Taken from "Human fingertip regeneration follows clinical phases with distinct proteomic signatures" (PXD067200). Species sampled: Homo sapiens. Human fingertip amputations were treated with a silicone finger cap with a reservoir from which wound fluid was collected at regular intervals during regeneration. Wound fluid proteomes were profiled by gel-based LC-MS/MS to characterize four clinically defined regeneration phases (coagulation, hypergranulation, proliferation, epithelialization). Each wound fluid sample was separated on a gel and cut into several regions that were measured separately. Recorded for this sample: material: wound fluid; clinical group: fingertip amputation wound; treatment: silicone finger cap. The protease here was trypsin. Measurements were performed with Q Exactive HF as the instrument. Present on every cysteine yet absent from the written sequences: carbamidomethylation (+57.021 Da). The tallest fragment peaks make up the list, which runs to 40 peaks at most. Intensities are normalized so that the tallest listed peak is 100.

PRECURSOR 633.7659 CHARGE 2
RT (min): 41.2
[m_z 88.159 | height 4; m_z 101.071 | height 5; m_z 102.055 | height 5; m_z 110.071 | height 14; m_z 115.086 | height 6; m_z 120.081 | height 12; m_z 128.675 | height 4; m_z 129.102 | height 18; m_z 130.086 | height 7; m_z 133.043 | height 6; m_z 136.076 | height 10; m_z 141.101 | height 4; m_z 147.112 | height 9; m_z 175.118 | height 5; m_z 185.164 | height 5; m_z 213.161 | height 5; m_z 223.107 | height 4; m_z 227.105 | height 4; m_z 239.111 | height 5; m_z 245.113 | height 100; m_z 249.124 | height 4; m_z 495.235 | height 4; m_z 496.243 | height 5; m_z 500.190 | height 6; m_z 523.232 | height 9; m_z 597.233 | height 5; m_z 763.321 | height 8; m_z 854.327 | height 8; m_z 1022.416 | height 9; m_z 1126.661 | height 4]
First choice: THTCPPCPAPE - 0.99
Modified residues: only the fixed ones; Molecular formula: C52H79N15O18S2; Monoisotopic mass: 1265.5169 Da; Backbone bonds with an ion: 4 of 10; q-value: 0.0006; Measured neutral mass: 1265.517 Da
Ion assignments: Imm-E 102.06, Imm-H 110.07, Imm-C(cam) 133.04, y2-H2O 227.11, b2 239.11, y2 245.11, b4 500.19, PPCPA internal 523.23, b7 854.33, b9 1022.42